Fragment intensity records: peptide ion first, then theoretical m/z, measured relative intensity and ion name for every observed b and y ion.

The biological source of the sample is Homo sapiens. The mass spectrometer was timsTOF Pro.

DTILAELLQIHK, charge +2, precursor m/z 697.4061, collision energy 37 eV
217.082 (430) b2
284.172 (949) y2
330.166 (781) b3
397.256 (346) y3
443.250 (324) b4
514.287 (329) b5
525.314 (340) y4
638.398 (502) y5
643.330 (368) b6
751.482 (424) y6
756.414 (184) b7
869.498 (112) b8
880.525 (402) y7
951.562 (999) y8
997.556 (134) b9
1064.646 (212) y9
1110.641 (262) b10
1177.730 (56) y10

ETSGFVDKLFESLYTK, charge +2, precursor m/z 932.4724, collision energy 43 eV
248.160 (549) y2
318.130 (132) b3
375.151 (922) b4
411.224 (933) y3
522.219 (439) b5
524.308 (999) y4
611.340 (373) y5
621.288 (110) b6
736.315 (252) b7
740.383 (626) y6
864.410 (110) b8
887.451 (417) y7
977.494 (252) b9
1000.535 (571) y8
1124.562 (505) b10
1128.630 (395) y9
1243.657 (241) y10

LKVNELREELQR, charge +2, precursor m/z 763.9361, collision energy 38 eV
545.304 (568) y4
584.340 (999) b5
674.347 (450) y5
1111.611 (881) b9
1224.695 (725) b10

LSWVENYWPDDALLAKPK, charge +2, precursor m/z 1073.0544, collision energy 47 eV
244.166 (520) y2
372.261 (718) y3
387.203 (324) b3
443.298 (464) y4
486.271 (732) b4
556.382 (999) y5
615.314 (971) b5
669.466 (760) y6
729.357 (141) b6
740.503 (155) y7
892.420 (310) b7
1067.609 (647) y10
1078.499 (310) b8
1530.795 (478) y13

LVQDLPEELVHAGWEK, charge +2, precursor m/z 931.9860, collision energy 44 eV
213.160 (749) b2
341.218 (666) b3
456.245 (999) b4
462.235 (119) y3
519.256 (678) y4
569.329 (868) b5
590.293 (119) y5
727.352 (725) y6
826.421 (856) y7
924.467 (642) b8
939.505 (440) y8
1294.643 (535) y11
1522.754 (274) y13

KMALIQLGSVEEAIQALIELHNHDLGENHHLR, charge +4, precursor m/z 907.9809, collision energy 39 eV
545.773 (624) y9++
557.348 (385) b5
562.321 (250) y4
585.831 (489) b11++
614.302 (500) y10++
650.352 (718) b12++
671.324 (385) y11++
676.364 (281) y5
685.407 (270) b6
685.871 (999) b13++
742.413 (448) b14++
796.395 (562) y13++
798.491 (385) b7
841.961 (749) b16++
855.512 (114) b8
860.917 (947) y14++
862.428 (104) y7
898.503 (250) b17++
917.459 (229) y15++
942.544 (104) b9
974.001 (541) y16++
975.512 (666) y8
1009.519 (666) y17++
1073.549 (114) y18++
1090.539 (250) y9
1130.091 (406) y19++
1170.655 (239) b11
1294.652 (427) y22++
1370.735 (135) b13

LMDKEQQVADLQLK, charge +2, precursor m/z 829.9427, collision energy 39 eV
245.132 (999) b2
260.197 (462) y2
360.159 (650) b3
388.255 (405) y3
488.254 (698) b4
501.340 (339) y4
616.366 (726) y5
617.296 (226) b5
687.404 (877) y6
745.355 (104) b6
786.472 (320) y7
873.413 (528) b7
914.531 (782) y8
972.482 (94) b8
1042.589 (207) y9
1043.519 (94) b9
1171.632 (698) y10
1271.630 (415) b11
1299.727 (104) y11
1414.754 (104) y12
1512.773 (94) b13

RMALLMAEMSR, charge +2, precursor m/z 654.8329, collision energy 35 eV
262.151 (999) y2
393.191 (494) y3
472.270 (423) b4
585.354 (411) b5
593.271 (740) y5
716.395 (482) b6
787.432 (129) b7
837.396 (282) y7
916.474 (576) b8
950.480 (282) y8
1021.517 (353) y9
1134.547 (259) b10
1152.557 (306) y10

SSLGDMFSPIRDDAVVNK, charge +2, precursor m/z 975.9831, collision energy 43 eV
261.156 (207) y2
288.155 (603) b3
360.224 (672) y3
459.293 (413) y4
460.204 (500) b5
530.330 (517) y5
645.357 (689) y6
738.313 (706) b7
760.384 (413) y7
1029.569 (999) y9
1126.621 (172) y10
1213.654 (190) y11
1306.610 (448) b12
1421.637 (172) b13

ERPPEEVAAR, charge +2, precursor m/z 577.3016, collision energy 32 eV
286.151 (950) b2
383.204 (597) b3
416.262 (165) y4
545.304 (500) y5
609.299 (280) b5
674.347 (487) y6
738.342 (432) b6
771.400 (158) y7
837.410 (122) b7
868.452 (999) y8
908.447 (500) b8
979.484 (201) b9

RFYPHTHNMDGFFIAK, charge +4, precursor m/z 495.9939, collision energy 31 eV
218.150 (344) y2
304.177 (383) b2
331.234 (246) y3
351.180 (487) b5++
401.703 (493) b6++
467.240 (999) b3
470.233 (460) b7++
478.302 (253) y4
527.254 (720) b8++
564.293 (383) b4
592.775 (493) b9++
625.371 (84) y5
650.288 (571) b10++
678.799 (65) b11++
682.392 (435) y6
701.352 (753) b5
797.419 (214) y7
802.399 (201) b6
939.458 (234) b7

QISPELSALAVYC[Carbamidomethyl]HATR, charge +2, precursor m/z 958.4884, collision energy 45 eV
242.150 (753) b2
329.182 (767) b3
484.263 (565) y4
555.277 (999) b5
644.293 (174) y5
668.361 (203) b6
755.393 (319) b7
807.357 (680) y6
826.430 (333) b8
906.425 (550) y7
977.462 (753) y8
1090.546 (753) y9
1109.620 (767) b11
1161.583 (405) y10
1248.615 (434) y11
1587.795 (319) y14